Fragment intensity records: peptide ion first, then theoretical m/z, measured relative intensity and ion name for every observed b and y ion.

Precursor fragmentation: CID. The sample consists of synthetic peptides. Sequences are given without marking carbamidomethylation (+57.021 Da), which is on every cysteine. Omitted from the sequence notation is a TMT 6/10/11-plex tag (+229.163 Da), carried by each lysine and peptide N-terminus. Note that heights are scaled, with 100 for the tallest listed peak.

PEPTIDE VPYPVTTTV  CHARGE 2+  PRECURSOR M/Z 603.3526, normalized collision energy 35
219.134		25.0 (y2)
320.182		12.5 (y3)
329.239		37.5 (b1)
421.229		50.0 (y4)
589.355		100.0 (b3)
617.350		87.5 (y6)
785.476		100.0 (b5)
877.467		37.5 (y8)
886.524		50.0 (b6)
987.571		62.5 (b7)

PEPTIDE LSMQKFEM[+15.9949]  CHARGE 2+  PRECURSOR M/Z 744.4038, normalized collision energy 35
343.254		10.0 (b1)
430.286		6.0 (b2)
523.825		16.0 (b5^2)
529.764		2.0 (y6^2)
561.327		6.0 (b3)
573.280		1.0 (y7^2)
597.359		22.0 (b6^2)
661.881		100.0 (b7^2)
689.385		8.0 (b4)
799.422		4.0 (y4)
927.481		4.0 (y5)
1046.643		2.0 (b5)
1058.521		3.0 (y6)
1145.553		12.0 (y7)
1193.712		3.0 (b6)
1322.754		2.0 (b7)

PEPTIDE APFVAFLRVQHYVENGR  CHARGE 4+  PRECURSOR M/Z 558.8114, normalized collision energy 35
175.119		1.0 (y1)
232.140		2.0 (y2)
301.207		6.0 (b1)
346.183		8.0 (y3)
369.182		8.0 (y6^2)
398.260		1.0 (b2)
437.712		8.0 (y7^2)
457.581		4.0 (y11^3)
475.226		34.0 (y4)
499.296		89.0 (b11^3)
501.741		4.0 (y8^2)
506.604		14.0 (y12^3)
530.283		30.0 (y13^3)
545.328		43.0 (b3)
551.275		8.0 (y9^2)
553.650		10.0 (b12^3)
566.347		4.0 (b8^2)
574.294		60.0 (y5)
586.673		24.0 (b13^3)
612.329		2.0 (y15^3)
615.882		8.0 (b9^2)
629.326		6.0 (y10^2)
644.397		24.0 (b4)
667.702		7.0 (b15^3)
679.911		82.0 (b10^2)
685.868		16.0 (y11^2)
686.709		9.0 (b16^3)
715.434		11.0 (b5)
737.358		25.0 (y6)
748.440		100.0 (b11^2)
759.402		47.0 (y12^2)
794.921		49.0 (y13^2)
829.972		3.0 (b12^2)
844.455		6.0 (y14^2)
862.502		2.0 (b6)
874.417		2.0 (y7)
966.516		5.0 (y16^2)

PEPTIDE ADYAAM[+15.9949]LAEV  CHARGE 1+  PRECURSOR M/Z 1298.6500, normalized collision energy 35
416.234		30.1 (b2)
578.285		1.1 (y5)
579.298		26.9 (b3)
649.323		2.1 (y6)
650.335		51.6 (b4)
720.360		2.1 (y7)
721.372		74.2 (b5)
868.407		52.7 (b6)
883.423		1.1 (y8)
981.491		60.2 (b7)
1052.528		76.4 (b8)
1181.571		100.0 (b9)

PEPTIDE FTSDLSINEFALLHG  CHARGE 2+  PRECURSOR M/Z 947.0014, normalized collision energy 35
326.182		9.5 (y3)
377.239		4.8 (b1)
439.266		9.5 (y4)
450.732		1.2 (y8^2)
478.286		4.8 (b2)
510.303		7.1 (y5)
565.318		3.6 (b3)
657.372		9.5 (y6)
680.345		58.3 (b4)
708.362		2.4 (y13^2)
758.886		8.3 (y14^2)
786.414		6.0 (y7)
793.429		52.4 (b5)
880.461		28.6 (b6)
900.457		28.6 (y8)
909.485		70.2 (b14^2)
993.545		58.3 (b7)
1013.541		2.4 (y9)
1100.573		8.3 (y10)
1107.588		23.8 (b8)
1213.658		31.0 (y11)
1236.631		44.1 (b9)
1328.684		1.2 (y12)
1383.699		21.4 (b10)
1415.717		3.6 (y13)
1454.736		41.7 (b11)
1516.764		6.0 (y14)
1567.821		63.1 (b12)
1680.905		100.0 (b13)